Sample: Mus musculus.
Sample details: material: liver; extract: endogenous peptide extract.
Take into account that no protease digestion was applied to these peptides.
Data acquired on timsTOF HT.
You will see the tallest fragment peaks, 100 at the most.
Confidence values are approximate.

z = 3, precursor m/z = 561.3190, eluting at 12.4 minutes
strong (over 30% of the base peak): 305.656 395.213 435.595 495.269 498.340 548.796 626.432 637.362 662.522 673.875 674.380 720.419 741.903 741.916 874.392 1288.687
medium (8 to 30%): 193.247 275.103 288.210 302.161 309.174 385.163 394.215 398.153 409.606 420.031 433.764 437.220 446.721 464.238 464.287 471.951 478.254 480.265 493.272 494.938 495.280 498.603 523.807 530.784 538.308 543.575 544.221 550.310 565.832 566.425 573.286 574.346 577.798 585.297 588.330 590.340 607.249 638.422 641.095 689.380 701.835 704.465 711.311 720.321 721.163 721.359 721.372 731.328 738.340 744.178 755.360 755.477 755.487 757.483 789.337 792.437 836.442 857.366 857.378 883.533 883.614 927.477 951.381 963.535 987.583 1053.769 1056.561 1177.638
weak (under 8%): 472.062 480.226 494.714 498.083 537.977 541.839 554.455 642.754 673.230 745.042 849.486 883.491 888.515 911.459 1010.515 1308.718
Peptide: AKHGIEYQEKPLLR
Confidence in the match: 0.99
Theoretical neutral mass: 1680.9311 Da
Precursor error: +2.4 ppm
Share of listed intensity explained: 23%
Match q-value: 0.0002
Protein: Acyl-CoA 6-desaturase (Fads2, Q9Z0R9)
Fragment ions:
| m/z | ion |
|---|---|
| 394.215 | b4 |
| 433.764 | y7-NH3 2+ |
| 464.238 | b8 2+ |
| 494.938 | y12 3+ |
| 495.269 | y12 3+ iso1 |
| 498.340 | y4 |
| 523.807 | y8 2+ |
| 588.330 | y9 2+ |
| 626.432 | y5 |
| 741.903 | y12 2+ |
| 755.477 | y6 |
| 883.533 | y7 |
| 927.477 | b8 |